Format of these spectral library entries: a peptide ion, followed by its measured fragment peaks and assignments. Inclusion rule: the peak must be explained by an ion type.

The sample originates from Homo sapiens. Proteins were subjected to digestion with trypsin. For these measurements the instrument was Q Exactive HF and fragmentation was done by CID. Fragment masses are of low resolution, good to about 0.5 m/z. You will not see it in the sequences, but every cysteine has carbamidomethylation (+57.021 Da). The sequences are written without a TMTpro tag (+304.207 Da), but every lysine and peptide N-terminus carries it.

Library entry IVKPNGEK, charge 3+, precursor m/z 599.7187
367.24 11 y4-H2O++
390.31 9 a1
418.32 28 b1
451.32 22 y1
475.40 100 b3++
517.37 19 b2
594.01 38 prec-H2O+++
637.35 16 y3
640.78 23 y6++
673.99 25 b7++
690.52 43 y7++
848.47 66 y5
849.41 19 y5 13C
949.61 8 b3
P(correct): 99%